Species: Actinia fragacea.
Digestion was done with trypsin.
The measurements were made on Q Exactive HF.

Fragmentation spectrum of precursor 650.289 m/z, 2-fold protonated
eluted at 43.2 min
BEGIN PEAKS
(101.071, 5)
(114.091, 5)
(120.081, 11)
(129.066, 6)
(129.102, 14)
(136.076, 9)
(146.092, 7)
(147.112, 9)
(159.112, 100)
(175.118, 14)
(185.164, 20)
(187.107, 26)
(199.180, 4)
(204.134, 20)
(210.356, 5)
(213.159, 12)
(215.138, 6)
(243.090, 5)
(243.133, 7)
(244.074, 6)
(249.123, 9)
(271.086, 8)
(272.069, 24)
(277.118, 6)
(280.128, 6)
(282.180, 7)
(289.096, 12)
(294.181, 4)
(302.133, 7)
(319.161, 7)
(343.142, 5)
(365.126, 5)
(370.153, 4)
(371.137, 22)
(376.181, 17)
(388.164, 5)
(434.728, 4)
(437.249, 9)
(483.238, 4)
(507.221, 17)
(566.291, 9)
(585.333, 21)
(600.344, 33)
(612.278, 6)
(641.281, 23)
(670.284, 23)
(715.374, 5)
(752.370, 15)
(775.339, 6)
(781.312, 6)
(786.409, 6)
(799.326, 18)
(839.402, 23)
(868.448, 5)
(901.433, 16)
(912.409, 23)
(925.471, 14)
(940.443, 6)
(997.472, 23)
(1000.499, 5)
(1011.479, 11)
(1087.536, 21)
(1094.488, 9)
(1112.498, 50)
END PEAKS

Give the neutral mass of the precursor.
1298.563 Da. Working: subtract the proton mass 1.00728 from the m/z, then multiply by 2.

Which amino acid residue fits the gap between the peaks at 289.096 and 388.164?
Gap of 99.068 observed, consistent with residue mass 99.068 for valine (V).

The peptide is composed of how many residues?
11 residues in total.

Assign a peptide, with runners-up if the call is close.
QC[Carbamidomethyl]VLEYMGDGK (0.99)

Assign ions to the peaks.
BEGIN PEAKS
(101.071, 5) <a1>
(114.091, 5) <?>
(120.081, 11) <?>
(129.066, 6) <?>
(129.102, 14) <y1-H2O>
(136.076, 9) <Y immonium>
(146.092, 7) <?>
(147.112, 9) <y1>
(159.112, 100) <?>
(175.118, 14) <?>
(185.164, 20) <?>
(187.107, 26) <y2-NH3>
(199.180, 4) <?>
(204.134, 20) <y2>
(210.356, 5) <?>
(213.159, 12) <?>
(215.138, 6) <?>
(243.090, 5) <?>
(243.133, 7) <?>
(244.074, 6) <?>
(249.123, 9) <?>
(271.086, 8) <b2-H2O>
(272.069, 24) <b2-NH3>
(277.118, 6) <?>
(280.128, 6) <?>
(282.180, 7) <?>
(289.096, 12) <b2>
(294.181, 4) <?>
(302.133, 7) <y3-NH3>
(319.161, 7) <y3>
(343.142, 5) <?>
(365.126, 5) <?>
(370.153, 4) <b3-H2O>
(371.137, 22) <b3-NH3>
(376.181, 17) <y4>
(388.164, 5) <b3>
(434.728, 4) <?>
(437.249, 9) <?>
(483.238, 4) <b4-H2O>
(507.221, 17) <y5>
(566.291, 9) <?>
(585.333, 21) <?>
(600.344, 33) <?>
(612.278, 6) <b5-H2O>
(641.281, 23) <precursor-H2O++>
(670.284, 23) <y6>
(715.374, 5) <?>
(752.370, 15) <?>
(775.339, 6) <b6-H2O>
(781.312, 6) <y7-H2O>
(786.409, 6) <?>
(799.326, 18) <y7>
(839.402, 23) <?>
(868.448, 5) <?>
(901.433, 16) <?>
(912.409, 23) <y8>
(925.471, 14) <?>
(940.443, 6) <?>
(997.472, 23) <?>
(1000.499, 5) <?>
(1011.479, 11) <y9>
(1087.536, 21) <?>
(1094.488, 9) <?>
(1112.498, 50) <?>
END PEAKS
Probably mixed in: VLSVDADPTLGGR, charge 2, m/z 650.35; its peaks: y1 175.118, b2 213.159, y6 600.344, y7 715.374, y8 786.409, y9 901.433, y10 1000.499, y11 1087.536